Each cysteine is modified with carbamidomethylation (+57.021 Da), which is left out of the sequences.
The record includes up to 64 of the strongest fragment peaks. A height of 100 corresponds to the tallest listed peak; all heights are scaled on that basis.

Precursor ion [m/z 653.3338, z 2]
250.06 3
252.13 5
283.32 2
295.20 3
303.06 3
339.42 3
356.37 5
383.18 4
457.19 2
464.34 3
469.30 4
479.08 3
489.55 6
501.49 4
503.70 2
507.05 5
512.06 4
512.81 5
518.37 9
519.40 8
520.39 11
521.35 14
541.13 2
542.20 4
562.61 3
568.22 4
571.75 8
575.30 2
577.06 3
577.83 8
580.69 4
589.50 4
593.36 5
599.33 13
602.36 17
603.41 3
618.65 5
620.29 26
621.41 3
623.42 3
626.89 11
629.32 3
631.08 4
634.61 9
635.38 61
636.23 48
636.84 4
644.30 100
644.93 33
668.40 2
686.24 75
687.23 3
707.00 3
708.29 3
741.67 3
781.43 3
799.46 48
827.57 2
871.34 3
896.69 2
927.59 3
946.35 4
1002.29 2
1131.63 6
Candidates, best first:
* YTNKISSEAHR, probability 99%
Formula: C55H88N18O19
Intensity explained: 50%
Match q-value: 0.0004
Protein: Xaa-Pro dipeptidase (PEPD, P12955)
Location: 197-207
Protein's organism: Homo sapiens
Precursor neutral mass: 1304.653 Da
Stretches of unproven order: S7-E8, A9-H10
Annotated peaks: 644.30 [parent-18(2+)], 686.24 [y6], 799.46 [y7], 620.29 [b5], 602.36 [b5-18], 521.35 [y9(2+)], 599.33 [y5], 571.75 [y10(2+)], 1131.63 [b10], 383.18 [y3], 295.20 [y2-17], 687.23 [y6+i], 927.59 [y8], 621.41 [b5+i], 781.43 [y7-18], 668.40 [y6-18]

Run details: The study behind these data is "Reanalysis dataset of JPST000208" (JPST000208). Organism of origin: Homo sapiens. Experimental condition: material: cultured cells; health: colorectal cancer; mixed cell lines: SW480 (non-metastatic) and SW620 (metastatic). Protease: trypsin. Recorded on LTQ Orbitrap Velos. Expect fragment mass errors of up to 0.5 m/z.